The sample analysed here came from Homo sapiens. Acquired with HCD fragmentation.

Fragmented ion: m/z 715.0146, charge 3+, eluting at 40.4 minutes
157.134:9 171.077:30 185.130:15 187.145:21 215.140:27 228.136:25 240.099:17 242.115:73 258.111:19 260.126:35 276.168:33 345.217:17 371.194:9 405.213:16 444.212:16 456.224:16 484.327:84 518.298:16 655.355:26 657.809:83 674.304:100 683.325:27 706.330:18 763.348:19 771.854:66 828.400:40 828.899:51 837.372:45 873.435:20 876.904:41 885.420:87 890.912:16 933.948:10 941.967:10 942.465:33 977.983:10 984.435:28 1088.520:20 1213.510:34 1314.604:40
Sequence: STAINLNNPESQSMHLETR isolated at M+1 (high, 90%)
Chemical formula: C87H144N28O33S; Monoisotopic mass: 2141.0171 Da; Explained intensity: 64%; Bond coverage: 11 of 18; Protein's organism: Homo sapiens; Order not fixed by the main ion series: S1-A3, P9-E10, S11-Q12, S13-M14, T18-R19
Annotation:
157.134 9 int AI-CO
171.077 30 b2-H2O
185.130 15 int AI
187.145 21 n/a
215.140 27 n/a
228.136 25 int IN
240.099 17 n/a
242.115 73 b3-H2O
258.111 19 n/a
260.126 35 b3
276.168 33 y2
345.217 17 n/a
371.194 9 n/a
405.213 16 y3
444.212 16 n/a
456.224 16 int NLNN
484.327 84 n/a
518.298 16 y4
655.355 26 y5
657.809 83 y11 2+
674.304 100 n/a
683.325 27 n/a
706.330 18 y12-NH3 2+
763.348 19 y13-NH3 2+
771.854 66 y13 2+
828.400 40 y14 2+
828.899 51 y14 2+ isotope
837.372 45 n/a
873.435 20 y7
876.904 41 y15-NH3 2+
885.420 87 y15 2+
890.912 16 n/a
933.948 10 b17 2+
941.967 10 y16 2+
942.465 33 y16 2+ isotope
977.983 10 n/a
984.435 28 n/a
1088.520 20 y9
1213.510 34 n/a
1314.604 40 y11